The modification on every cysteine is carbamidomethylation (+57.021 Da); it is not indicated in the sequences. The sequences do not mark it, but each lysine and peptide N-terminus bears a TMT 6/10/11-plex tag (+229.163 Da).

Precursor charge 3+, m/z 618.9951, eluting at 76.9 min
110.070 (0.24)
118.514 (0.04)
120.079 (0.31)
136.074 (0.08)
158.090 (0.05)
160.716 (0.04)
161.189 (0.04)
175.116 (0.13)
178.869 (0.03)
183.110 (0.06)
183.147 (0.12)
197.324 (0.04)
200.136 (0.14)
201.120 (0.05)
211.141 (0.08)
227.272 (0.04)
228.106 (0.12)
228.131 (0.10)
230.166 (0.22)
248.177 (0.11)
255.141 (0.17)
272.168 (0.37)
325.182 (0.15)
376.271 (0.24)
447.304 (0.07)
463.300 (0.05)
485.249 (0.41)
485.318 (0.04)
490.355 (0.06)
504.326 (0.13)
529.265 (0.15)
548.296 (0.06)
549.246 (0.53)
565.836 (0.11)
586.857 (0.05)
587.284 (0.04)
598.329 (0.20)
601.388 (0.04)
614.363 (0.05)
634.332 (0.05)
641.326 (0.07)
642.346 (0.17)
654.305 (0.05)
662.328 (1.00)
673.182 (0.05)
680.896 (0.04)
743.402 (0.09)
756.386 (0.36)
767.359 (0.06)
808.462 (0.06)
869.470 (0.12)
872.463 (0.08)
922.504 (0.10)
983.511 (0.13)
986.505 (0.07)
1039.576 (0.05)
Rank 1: M(ox)GDLPLNINIQEPR
Confidence in the match: very high, 99%
PTMs: oxidation on M1 | Formula: C77[13C]4H136N21[15N]O25S | Theoretical neutral mass: 1853.9872 Da | Precursor error: -12.8 ppm | Explained intensity: 66% | Cleavages seen: 9 of 13 | Taxon: Mus musculus | Neutral mass: 1853.963 Da | Order not shown by the fragments: M1-D3, P5-L6, Q11-E12
Ion assignments: y(1)-NH3 = 158.090, y(1) = 175.116, int(LP-CO) = 183.147, int(LN-CO) = 200.136, int(LP) = 211.141, int(LN) = 228.131, intact tag = 230.166, y(2)-NH3 = 255.141, y(2) = 272.168, int(PLN) = 325.182, b(3)-CH4SO = 485.249, y(4) = 529.265, b(3) = 549.246, b(4)-CH4SO = 598.329, a(4) = 634.332, y(5) = 642.346, b(4) = 662.328, y(6) = 756.386, b(6)-CH4SO = 808.462, y(7) = 869.470, b(6) = 872.463, b(7)-CH4SO = 922.504, y(8) = 983.511, b(7) = 986.505

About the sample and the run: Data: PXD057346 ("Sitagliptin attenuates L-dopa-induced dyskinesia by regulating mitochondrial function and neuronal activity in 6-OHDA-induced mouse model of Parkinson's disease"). Origin (species): Mus musculus. Conditions of this sample: run type: fraction series; material: striatum; mixed conditions: vehicle + L-dopa and sitagliptin + L-dopa; fraction: fraction 05. The protein sample was treated with trypsin for digestion. MS instrument: Orbitrap Exploris 240 | fragmentation: HCD.